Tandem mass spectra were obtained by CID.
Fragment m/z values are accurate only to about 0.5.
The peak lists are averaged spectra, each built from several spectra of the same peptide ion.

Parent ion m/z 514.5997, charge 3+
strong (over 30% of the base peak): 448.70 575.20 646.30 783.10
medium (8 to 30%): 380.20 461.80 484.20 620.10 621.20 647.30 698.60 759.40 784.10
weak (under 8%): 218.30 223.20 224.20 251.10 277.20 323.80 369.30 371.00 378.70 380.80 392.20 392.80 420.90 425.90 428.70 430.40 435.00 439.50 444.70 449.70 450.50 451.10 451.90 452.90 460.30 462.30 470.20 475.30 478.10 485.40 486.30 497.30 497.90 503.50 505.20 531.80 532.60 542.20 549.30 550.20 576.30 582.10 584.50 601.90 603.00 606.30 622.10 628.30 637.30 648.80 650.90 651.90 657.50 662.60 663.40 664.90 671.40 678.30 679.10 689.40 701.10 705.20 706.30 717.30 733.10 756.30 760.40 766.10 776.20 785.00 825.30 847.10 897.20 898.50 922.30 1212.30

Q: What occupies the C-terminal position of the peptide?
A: Lysine [K].

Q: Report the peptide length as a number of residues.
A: 14 amino acid residues.

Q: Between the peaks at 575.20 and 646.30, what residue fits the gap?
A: Spacing 71.10 -> alanine (A), residue mass 71.04.

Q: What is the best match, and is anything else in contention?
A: SYQVAAYLADEIAK
Probability correct: 99%

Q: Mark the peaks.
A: 218.30 -> y2 | 223.20 -> a2 | 251.10 -> b2 | 323.80 -> y6++ | 380.20 -> y7++ | 392.20 -> b7++ | 448.70 -> b8++ | 461.80 -> y8++ | 484.20 -> b9++ | 497.30 -> y9++ | 549.30 -> b5 | 575.20 -> y5 | 576.30 -> y5 iso1 | 620.10 -> b6 | 628.30 -> y6-H2O | 646.30 -> y6 | 647.30 -> y6 iso1 | 698.60 -> b13++ | 759.40 -> y7 | 760.40 -> y7 iso1 | 783.10 -> b7 | 784.10 -> b7 iso1

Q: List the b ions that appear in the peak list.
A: b2, b5, b6, b7, b8, b9 and b13.